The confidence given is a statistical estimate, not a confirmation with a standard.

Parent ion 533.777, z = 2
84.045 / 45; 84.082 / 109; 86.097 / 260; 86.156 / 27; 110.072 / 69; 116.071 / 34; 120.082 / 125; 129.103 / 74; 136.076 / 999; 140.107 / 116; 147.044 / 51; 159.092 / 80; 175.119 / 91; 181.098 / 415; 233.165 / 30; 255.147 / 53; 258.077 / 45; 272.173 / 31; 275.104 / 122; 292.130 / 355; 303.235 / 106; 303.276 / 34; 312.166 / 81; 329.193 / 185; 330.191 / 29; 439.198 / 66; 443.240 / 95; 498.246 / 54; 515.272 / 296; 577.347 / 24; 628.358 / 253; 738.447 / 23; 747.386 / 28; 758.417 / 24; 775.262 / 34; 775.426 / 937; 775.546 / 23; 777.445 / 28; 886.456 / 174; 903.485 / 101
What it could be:
- YQFLWGPR, probability 99%
PTMs: none
Bond coverage: 7 of 7
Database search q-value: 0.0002
Order not shown by the fragments: none
Interpreted peaks:
84.045 / 45 (immonium Q-NH3); 84.082 / 109 (?); 86.097 / 260 (immonium L/I); 86.156 / 27 (?); 110.072 / 69 (?); 116.071 / 34 (?); 120.082 / 125 (immonium F); 129.103 / 74 (?); 136.076 / 999 (immonium Y); 140.107 / 116 (?); 147.044 / 51 (?); 159.092 / 80 (immonium W); 175.119 / 91 (y1); 181.098 / 415 (?); 233.165 / 30 (?); 255.147 / 53 (y2-NH3); 258.077 / 45 (?); 272.173 / 31 (y2); 275.104 / 122 (b2-NH3); 292.130 / 355 (b2); 303.235 / 106 (?); 303.276 / 34 (?); 312.166 / 81 (y3-NH3); 329.193 / 185 (y3); 330.191 / 29 (?); 439.198 / 66 (b3); 443.240 / 95 (?); 498.246 / 54 (y4-NH3); 515.272 / 296 (y4); 577.347 / 24 (?); 628.358 / 253 (y5); 738.447 / 23 (?); 747.386 / 28 (?); 758.417 / 24 (?); 775.262 / 34 (?); 775.426 / 937 (y6); 775.546 / 23 (?); 777.445 / 28 (?); 886.456 / 174 (y7-NH3); 903.485 / 101 (y7)

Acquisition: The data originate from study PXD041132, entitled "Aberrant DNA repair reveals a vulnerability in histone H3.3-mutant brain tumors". Taxonomy: Homo sapiens. The sample: strain: U2OS; material: cells (histone gel bands from total extract). Digestion protease: trypsin. Fragmentation was carried out by HCD, with Q Exactive HF as the instrument.